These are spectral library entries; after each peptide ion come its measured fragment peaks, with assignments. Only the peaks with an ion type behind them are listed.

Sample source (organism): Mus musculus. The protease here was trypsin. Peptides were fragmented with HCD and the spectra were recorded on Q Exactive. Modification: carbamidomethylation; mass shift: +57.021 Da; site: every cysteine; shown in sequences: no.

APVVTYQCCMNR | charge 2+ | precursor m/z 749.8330
133.043	4% (immonium C(cam))
136.076	11% (immonium Y)
141.102	42% (a2+)
169.097	74% (b2+)
169.133	35% (internal-PV-CO)
175.119	17% (y1+)
197.128	36% (internal-PV)
201.124	5% (internal-VT)
237.124	5% (internal-TY-CO)
240.170	7% (a3+)
250.154	8% (b3-H2O+)
265.119	3% (internal-TY)
268.165	43% (b3+)
272.135	5% (y2-NH3+)
289.161	3% (y2+)
292.128	4% (internal-YQ)
296.198	15% (internal-PVV)
339.238	14% (a4+)
367.233	9% (b4+)
397.245	4% (internal-PVVT)
420.204	4% (y3+)
450.272	4% (b5-H2O+)
468.281	3% (b5+)
563.206	3% (y4-NH3+)
580.236	8% (y4+)
723.237	5% (y5-NH3+)
740.263	20% (y5+)
851.295	9% (y6-NH3+)
868.321	30% (y6+)
1014.353	2% (y7-NH3+)
1031.386	46% (y7+)
1115.407	6% (y8-NH3+)
1132.433	100% (y8+)
1214.485	6% (y9-NH3+)
1231.503	68% (y9+)
1313.544	3% (y10-NH3+)
1330.572	27% (y10+)
Match confidence: 0.99

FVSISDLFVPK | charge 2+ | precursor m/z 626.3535
120.081	100% (immonium F)
129.102	5% (y1-H2O+)
130.087	3% (y1-NH3+)
147.113	7% (y1+)
173.128	12% (internal-SI-CO)
183.112	1% (internal-SI-H2O)
187.108	2% (internal-VS)
201.123	6% (internal-SI)
219.149	67% (a2+)
226.155	5% (y2-H2O+)
229.118	2% (internal-DL)
233.165	2% (internal-LF-CO)
244.165	34% (y2+)
247.144	15% (b2+)
261.158	6% (internal-LF)
316.152	14% (internal-ISD)
334.176	5% (b3+)
343.234	6% (y3+)
360.229	2% (internal-LFV)
376.185	3% (internal-DLF)
403.183	6% (internal-SISD)
463.219	9% (internal-SDLF)
490.303	2% (y4+)
534.290	2% (b5+)
603.388	3% (y5+)
631.306	1% (b6-H2O+)
649.319	3% (b6+)
744.395	3% (b7-H2O+)
762.403	2% (b7+)
805.444	6% (y7+)
1005.560	9% (y9+)
Match confidence: 0.99

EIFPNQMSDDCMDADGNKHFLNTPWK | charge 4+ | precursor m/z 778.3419
120.081	93% (immonium F)
129.102	21% (y1-H2O+)
130.086	9% (y1-NH3+)
133.043	17% (immonium C(cam))
147.113	12% (y1+)
159.092	16% (immonium W)
203.066	5% (internal-SD)
212.103	36% (internal-PN)
215.139	100% (a2+)
225.124	13% (b2-H2O+)
243.108	12% (internal-NQ)
243.134	31% (b2+)
256.146	15% (internal-PW-CO)
284.140	25% (internal-PW)
318.095	5% (internal-SDD)
333.192	17% (y2+)
340.162	44% (internal-PNQ)
430.245	51% (y3+)
471.205	11% (internal-PNQM)
531.294	17% (y4+)
645.335	8% (y5+)
671.362	12% (y11++)
673.263	5% (internal-PNQMSD)
728.872	5% (y12++)
729.366	11% (b6+)
758.424	16% (y6+)
764.396	12% (y13++)
813.399	12% (y14-NH3++)
821.897	18% (y14++)
887.427	5% (y15++)
887.926	10% (y15++ M+1)
905.489	22% (y7+)
1042.549	27% (y8+)
1341.705	5% (y11+)
Match confidence: 0.99

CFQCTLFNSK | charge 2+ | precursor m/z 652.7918
120.081	36% (immonium F)
129.103	12% (y1-H2O+)
133.043	23% (a1+)
147.113	8% (y1+)
216.135	3% (y2-H2O+)
234.145	20% (y2+)
280.111	100% (a2+)
308.105	10% (b2+)
331.159	9% (y3-NH3+)
348.188	23% (y3+)
357.158	8% (internal-CTL-H2O)
375.167	4% (internal-CTL)
436.166	11% (b3+)
478.232	3% (y4-NH3+)
495.256	27% (y4+)
608.338	11% (y5+)
709.385	10% (y6+)
869.420	13% (y7+)
979.480	3% (y8-H2O+)
980.450	12% (y8-NH3+)
997.473	3% (y8+)
Match confidence: 0.99

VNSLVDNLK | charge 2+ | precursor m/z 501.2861
129.103	40% (y1-H2O+)
130.086	19% (y1-NH3+)
147.113	42% (y1+)
186.124	20% (a2+)
197.092	42% (b2-NH3+)
214.119	45% (b2+)
260.197	31% (y2+)
283.140	37% (b3-H2O+)
301.151	35% (b3+)
329.145	42% (internal-VDN)
357.211	11% (y3-NH3+)
374.241	40% (y3+)
414.233	10% (b4+)
442.229	8% (internal-LVDN)
472.236	19% (y4-NH3+)
489.266	66% (y4+)
588.335	100% (y5+)
701.417	27% (y6+)
788.450	66% (y7+)
885.465	18% (y8-NH3+)
902.490	35% (y8+)
Match confidence: 0.99